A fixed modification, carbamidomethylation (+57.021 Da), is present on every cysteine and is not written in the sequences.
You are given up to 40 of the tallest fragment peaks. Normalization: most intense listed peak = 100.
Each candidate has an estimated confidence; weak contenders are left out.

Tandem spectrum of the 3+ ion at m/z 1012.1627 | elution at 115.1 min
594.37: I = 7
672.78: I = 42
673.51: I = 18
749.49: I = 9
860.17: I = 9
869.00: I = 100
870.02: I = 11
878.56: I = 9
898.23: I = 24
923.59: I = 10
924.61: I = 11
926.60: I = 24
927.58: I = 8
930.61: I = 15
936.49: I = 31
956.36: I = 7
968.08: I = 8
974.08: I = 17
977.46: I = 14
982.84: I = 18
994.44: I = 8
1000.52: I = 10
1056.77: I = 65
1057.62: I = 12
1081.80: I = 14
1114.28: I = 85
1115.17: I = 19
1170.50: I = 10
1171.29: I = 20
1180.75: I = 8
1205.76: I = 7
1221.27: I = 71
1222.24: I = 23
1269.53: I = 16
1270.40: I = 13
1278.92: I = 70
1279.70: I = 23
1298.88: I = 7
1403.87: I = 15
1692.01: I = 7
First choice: DINK[+8.0142]DTIDFIDNYDGNER[+10.0083]EPSVLPAR[+10.0083]
Estimated confidence: probable, 90%
Molecular formula: C111[13C]18H200N26[15N]10O47
Monoisotopic mass: 3033.4674 Da
Precursor mass error: -0.4 ppm
Matched intensity: 70%
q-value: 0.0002
Precursor neutral mass: 3033.466 Da
Residues whose order the peaks leave open: D1-I2, N12-D14, G15-R18, P20-R26
Assignments: {"y7": 749.49, "y8 +E": 878.56, "y12^2": 672.78, "y15^2 +NYD": 869.00, "y16^2 +D": 926.60, "y17^2 +I": 982.84, "y18^2 +F": 1056.77, "y19^2 +D": 1114.28, "y20^2 +I": 1170.50, "y21^2 +T": 1221.27, "y22^2 +D": 1278.92, "y23^3 +K[+8.0142]": 898.23, "y24^2 +N": 1403.87, "y24^3": 936.49, "b5": 594.37, "b8 +TID": 923.59, "b11 +FID": 1298.88, "y25^3 or y17-18^2": 974.08, "y11-18 or y22-18^2": 1269.53}

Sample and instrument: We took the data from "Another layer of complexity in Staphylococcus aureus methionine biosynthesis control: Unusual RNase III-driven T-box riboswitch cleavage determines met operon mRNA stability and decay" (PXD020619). Origin (species): Staphylococcus aureus subsp. aureus str. Newman. Enzyme: trypsin. The fragmentation method was CID. MS2 resolution: low (0.5 m/z tolerance).